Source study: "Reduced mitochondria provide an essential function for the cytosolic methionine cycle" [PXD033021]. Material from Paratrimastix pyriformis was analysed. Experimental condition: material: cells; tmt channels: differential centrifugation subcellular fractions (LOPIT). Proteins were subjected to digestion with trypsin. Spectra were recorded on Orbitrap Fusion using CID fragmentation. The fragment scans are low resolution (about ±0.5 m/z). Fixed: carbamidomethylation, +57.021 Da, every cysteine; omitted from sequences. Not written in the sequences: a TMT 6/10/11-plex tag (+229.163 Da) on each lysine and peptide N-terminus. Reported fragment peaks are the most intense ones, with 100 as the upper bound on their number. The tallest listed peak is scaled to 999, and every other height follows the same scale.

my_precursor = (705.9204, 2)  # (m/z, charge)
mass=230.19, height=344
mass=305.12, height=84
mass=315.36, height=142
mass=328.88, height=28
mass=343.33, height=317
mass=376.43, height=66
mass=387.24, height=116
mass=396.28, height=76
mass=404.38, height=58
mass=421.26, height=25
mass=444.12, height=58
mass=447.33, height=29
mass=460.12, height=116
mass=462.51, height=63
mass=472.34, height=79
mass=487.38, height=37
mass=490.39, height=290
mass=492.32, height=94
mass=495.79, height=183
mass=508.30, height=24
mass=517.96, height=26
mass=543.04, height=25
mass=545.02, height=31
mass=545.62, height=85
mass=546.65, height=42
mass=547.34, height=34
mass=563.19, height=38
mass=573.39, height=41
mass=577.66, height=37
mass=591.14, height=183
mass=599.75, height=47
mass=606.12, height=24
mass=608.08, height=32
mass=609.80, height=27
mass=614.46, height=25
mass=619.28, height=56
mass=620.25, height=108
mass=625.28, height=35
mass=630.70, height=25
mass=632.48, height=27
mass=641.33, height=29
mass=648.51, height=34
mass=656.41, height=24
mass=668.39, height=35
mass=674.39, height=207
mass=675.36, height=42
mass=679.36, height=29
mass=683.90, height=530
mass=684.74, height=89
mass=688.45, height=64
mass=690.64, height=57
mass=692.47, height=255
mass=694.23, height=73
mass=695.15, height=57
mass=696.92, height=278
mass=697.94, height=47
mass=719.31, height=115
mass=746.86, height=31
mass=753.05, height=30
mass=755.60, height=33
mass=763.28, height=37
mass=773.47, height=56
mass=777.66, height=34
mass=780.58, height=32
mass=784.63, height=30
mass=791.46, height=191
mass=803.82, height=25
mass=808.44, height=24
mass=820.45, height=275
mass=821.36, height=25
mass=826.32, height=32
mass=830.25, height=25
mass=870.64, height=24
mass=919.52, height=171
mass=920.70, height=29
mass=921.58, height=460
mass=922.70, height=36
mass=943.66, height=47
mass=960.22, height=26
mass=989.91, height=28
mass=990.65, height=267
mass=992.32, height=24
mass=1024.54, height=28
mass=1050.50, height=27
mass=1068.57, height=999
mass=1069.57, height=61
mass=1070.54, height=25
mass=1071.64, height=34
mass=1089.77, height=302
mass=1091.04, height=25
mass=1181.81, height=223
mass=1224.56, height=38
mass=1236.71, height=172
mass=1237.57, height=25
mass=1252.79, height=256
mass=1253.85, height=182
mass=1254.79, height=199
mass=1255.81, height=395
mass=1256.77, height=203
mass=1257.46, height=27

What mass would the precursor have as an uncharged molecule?
1409.826 Da, which is the difference m/z − 1.00728 multiplied by 2.

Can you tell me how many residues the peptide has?
Residues: 10.

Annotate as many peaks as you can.
mz,ion
421.26,y3 +VFR
492.32,y4 +A
620.25,y5 +Q
719.31,y6 +V
820.45,y7 +T
921.58,y8 +T
1068.57,y9 +F
343.33,b1 +L
490.39,b2 +F
692.47,b4 +TT
791.46,b5 +V
919.52,b6 +Q
990.65,b7 +A
1089.77,b8 +V
1236.71,b9 +F
305.12,y2-NH3
1050.50,y9-H2O
472.34,b2-H2O
573.39,b3-H2O
674.39,b4-H2O
773.47,b5-H2O
1071.64,b8-H2O
315.36,a1
696.92,p-H2O²⁺
675.36,b4-H2O 13C
821.36,y7 13C
920.70,b6 13C
922.70,y8 13C
1069.57,y9 13C
1237.57,b9 13C

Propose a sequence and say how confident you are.
LFTTVQAVFR (secure, 99%)

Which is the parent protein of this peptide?
Bardet-Biedl syndrome 5 protein (PAPYR_7439, A0ABQ8UEG5), residues 118 to 127.

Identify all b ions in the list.
b1, b2, b4, b5, b6, b7, b8 and b9.

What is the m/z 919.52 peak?
Peak m/z 919.52 -> b6: the first 6 residues (LFTTVQ), charge 1+.

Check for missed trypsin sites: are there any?
No.